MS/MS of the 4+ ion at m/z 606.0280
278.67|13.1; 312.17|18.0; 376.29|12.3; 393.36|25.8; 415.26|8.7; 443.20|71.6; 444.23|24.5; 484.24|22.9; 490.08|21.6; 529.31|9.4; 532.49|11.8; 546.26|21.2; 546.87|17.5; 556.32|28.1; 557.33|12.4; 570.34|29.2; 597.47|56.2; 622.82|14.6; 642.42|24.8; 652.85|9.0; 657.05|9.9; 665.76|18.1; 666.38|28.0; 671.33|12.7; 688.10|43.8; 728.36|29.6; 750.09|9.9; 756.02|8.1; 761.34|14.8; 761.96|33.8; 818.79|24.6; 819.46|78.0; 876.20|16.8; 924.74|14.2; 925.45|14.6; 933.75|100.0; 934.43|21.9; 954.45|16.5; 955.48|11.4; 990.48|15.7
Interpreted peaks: 312.17 [y(2)]; 443.20 [y(3)]; 556.32 [y(4)]; 278.67 [y(4)^2]; 671.33 [y(5)]; 393.36 [y(6)^2]; 665.76 [y(11)^2]; 490.08 [y(12)^3]; 415.26 [b(2)]; 954.45 [b(6)]; 546.26 [b(7)^2]; 688.10 [b(10)^2]; 761.34 [b(11)^2]; 818.79 [b(12)^2]; 876.20 [b(13)^2]; 933.75 [b(14)^2]; 444.23 [y(3) 13C]; 557.33 [y(4) 13C]; 955.48 [b(6) 13C]
Best candidate: (tmt)-GQYNFDHPDAFDNDLMHR (99%)
Calculated monoisotopic mass: 2420.0807 Da
Share of listed intensity explained: 52%
Bonds covered: 10 of 17
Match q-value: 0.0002
Precursor neutral mass: 2420.083 Da
Stretches of unproven order: G1-Q2, Y3-D6, P8-A10, H17-R18

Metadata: Species: Homo sapiens. Urea lysis, reduction/alkylation, methanol/chloroform precipitation, LysC/trypsin digestion, TMT 11-plex labelling, high-pH reversed-phase fractionation into 24 pooled fractions; nanoLC 190 min gradient on Orbitrap Fusion Lumos. Digestion enzyme: trypsin. Fragmentation by CID; spectra measured on Orbitrap Fusion Lumos. Fragments were measured at unit resolution, so match them within 0.5 m/z.